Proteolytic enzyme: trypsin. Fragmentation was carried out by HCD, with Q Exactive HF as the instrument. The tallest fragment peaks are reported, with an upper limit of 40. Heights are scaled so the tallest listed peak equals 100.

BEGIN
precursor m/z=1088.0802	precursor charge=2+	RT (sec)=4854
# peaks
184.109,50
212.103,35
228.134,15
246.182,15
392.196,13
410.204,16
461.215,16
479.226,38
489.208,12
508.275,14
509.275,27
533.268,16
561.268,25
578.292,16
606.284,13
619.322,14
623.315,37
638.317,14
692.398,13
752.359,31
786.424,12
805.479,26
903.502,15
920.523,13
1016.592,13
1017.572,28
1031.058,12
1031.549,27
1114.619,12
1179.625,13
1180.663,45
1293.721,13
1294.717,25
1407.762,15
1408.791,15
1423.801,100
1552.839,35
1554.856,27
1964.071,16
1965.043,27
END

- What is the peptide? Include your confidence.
  (+57.02)-GPPTNVEPFFINLALFDVK
Confidence in the match: fairly high

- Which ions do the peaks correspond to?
  184.109 a2 | 212.103 b2 | 228.134 int IN | 246.182 y2 | 392.196 b4-H2O | 410.204 b4 | 508.275 y4 | 509.275 int PPTNV | 606.284 b6-NH3 | 619.322 int PFFIN | 623.315 b6 | 638.317 int PPTNVE | 692.398 y6 | 752.359 b7 | 805.479 y7 | 1031.058 y18++ | 1423.801 y12 | 1552.839 y13 | 1964.071 y17

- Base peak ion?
  m/z 1423.801 is assigned as y12, that is, the last 12 residues (PFFINLALFDVK), charge 1+.

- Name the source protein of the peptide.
  Dedicator of cytokinesis protein 11 (DOCK11, Q5JSL3), residues 388 to 406.

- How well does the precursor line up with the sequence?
  +2.1 ppm, based on a calculated m/z of 1088.0779.